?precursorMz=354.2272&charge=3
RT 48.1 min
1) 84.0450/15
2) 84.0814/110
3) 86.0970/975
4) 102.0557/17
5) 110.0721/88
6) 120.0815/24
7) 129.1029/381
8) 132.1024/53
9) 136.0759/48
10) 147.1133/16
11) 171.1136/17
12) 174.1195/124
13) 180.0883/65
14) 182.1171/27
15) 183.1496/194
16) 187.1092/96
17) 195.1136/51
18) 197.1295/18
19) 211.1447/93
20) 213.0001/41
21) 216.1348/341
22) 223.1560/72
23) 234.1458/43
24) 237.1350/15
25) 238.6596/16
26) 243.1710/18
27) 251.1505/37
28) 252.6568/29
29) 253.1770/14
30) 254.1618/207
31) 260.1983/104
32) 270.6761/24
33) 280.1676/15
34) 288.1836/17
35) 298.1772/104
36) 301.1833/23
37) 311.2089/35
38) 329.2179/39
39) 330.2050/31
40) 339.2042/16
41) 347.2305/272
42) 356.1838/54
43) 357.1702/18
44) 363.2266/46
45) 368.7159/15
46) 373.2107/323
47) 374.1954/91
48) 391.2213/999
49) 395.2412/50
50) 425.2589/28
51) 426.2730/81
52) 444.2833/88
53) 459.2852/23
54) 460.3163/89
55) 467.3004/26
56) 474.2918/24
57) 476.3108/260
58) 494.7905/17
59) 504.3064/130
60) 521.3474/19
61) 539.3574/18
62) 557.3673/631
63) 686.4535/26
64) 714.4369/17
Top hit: RPHIPISKL (confidence 99%)
Molecular formula: C49H85N15O11; Calculated mass: 1059.6553 Da; Cleavages seen: 7 of 8; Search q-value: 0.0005; Measured neutral mass: 1059.660 Da
Annotation: [(391.2213, "b3"), (86.0970, "Imm-L/I"), (557.3673, "y5"), (216.1348, "int SK"), (373.2107, "b3-H2O"), (347.2305, "y3"), (476.3108, "a4"), (254.1618, "b2"), (183.1496, "int IP-CO"), (504.3064, "b4"), (174.1195, "y3^2"), (84.0814, "Imm-K-NH3"), (298.1772, "int PIS"), (260.1983, "y2"), (187.1092, "b3-H2O^2"), (211.1447, "int IP"), (374.1954, "b3-NH3"), (460.3163, "y4"), (110.0721, "Imm-H"), (426.2730, "int PISK"), (223.1560, "int HI-CO"), (132.1024, "y1"), (363.2266, "a3"), (329.2179, "y3-H2O"), (251.1505, "int HI"), (330.2050, "y3-NH3"), (252.6568, "b4^2"), (686.4535, "a6"), (270.6761, "y5-NH3^2"), (301.1833, "b5^2"), (539.3574, "y5-H2O"), (243.1710, "y2-NH3"), (714.4369, "b6"), (237.1350, "b2-NH3"), (280.1676, "int PIS-H2O")]

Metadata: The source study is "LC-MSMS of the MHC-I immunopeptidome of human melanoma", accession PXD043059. Sample source (organism): Homo sapiens. Conditions of this sample: extract: MHC class I immunoprecipitated peptides. The samples were not digested with a protease. Instrument: orbitrap.